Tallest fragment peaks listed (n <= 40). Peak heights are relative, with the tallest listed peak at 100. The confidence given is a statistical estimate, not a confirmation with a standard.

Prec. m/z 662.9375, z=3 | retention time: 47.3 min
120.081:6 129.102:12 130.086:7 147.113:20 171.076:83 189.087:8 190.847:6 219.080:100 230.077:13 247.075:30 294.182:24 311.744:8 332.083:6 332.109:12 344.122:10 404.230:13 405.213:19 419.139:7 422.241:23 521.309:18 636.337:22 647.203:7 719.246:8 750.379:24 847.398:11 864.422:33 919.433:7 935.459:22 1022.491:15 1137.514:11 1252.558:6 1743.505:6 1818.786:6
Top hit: DMSTDDANDSANNDVQFK, probability 0.99
Molecular formula: C78H119N23O36S; Monoisotopic mass: 1985.7909 Da; Error: -0.1 ppm; Species: Trichoplusia ni; Measured neutral mass: 1985.791 Da
Annotated peaks: Imm-F 120.081, y1-H2O 129.102, y1-NH3 130.086, y1 147.113, internal ST-H2O 171.076, internal ST 189.087, a2 219.080, internal ND 230.077, b2 247.075, y2 294.182, internal TDD 332.109, internal NND 344.122, y3-H2O 404.230, y3-NH3 405.213, internal STDD 419.139, y3 422.241, y4 521.309, y5 636.337, b6-H2O 647.203, y6 750.379, y7-NH3 847.398, y7 864.422, y8 935.459, y9 1022.491, y10 1137.514

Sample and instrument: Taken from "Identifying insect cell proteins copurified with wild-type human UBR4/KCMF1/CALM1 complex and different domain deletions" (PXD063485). Sample: Trichoplusia ni. Conditions of this sample: strain: High Five cells; material: purified recombinant human UBR4/KCMF1/CALM1 complex with copurified insect proteins; extract: HisTrap affinity and size-exclusion purification. Enzyme: trypsin. The mass spectrometer used was Orbitrap Exploris 480, with HCD as the fragmentation method.